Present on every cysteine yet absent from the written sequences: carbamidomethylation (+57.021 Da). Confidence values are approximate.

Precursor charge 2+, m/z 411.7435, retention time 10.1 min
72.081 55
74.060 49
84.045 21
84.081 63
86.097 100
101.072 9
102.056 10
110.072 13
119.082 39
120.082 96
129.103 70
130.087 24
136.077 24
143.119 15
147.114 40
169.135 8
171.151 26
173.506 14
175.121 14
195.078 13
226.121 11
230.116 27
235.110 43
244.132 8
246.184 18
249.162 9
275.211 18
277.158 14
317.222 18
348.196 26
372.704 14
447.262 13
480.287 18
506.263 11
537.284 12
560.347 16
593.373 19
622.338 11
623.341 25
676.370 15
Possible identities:
#1 TQIYAVK	99%
Chemical formula: C38H63N9O11
Theoretical neutral mass: 821.4647 Da
Share of listed intensity explained: 59%
Backbone bonds with an ion: 5 of 6
Protein match: 13 kDa ribonucleoprotein-associated protein (SNU13, P39990)
Position in protein: 112-118
Protein's organism: Saccharomyces cerevisiae
Observed mass: 821.472 Da
Identified fragments:
immonium V	72.081
a1	74.060
immonium Q-NH3	84.045
immonium K-NH3	84.081
immonium L/I	86.097
immonium Q	101.072
y1-H2O	129.103
y1-NH3	130.087
immonium Y	136.077
y1	147.114
b2	230.116
y2	246.184
y3	317.222
internal IYA	348.196
internal IYAV	447.262
y4	480.287
b4	506.263
y5	593.373
b6	676.370

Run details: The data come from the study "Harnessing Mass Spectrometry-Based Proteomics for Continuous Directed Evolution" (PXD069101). The sample originates from Saccharomyces cerevisiae. Recorded for this sample: method: nano C18 LC, Orbitrap Fusion DDA, label-free. Proteins were cut into peptides with trypsin. Frag. method: HCD.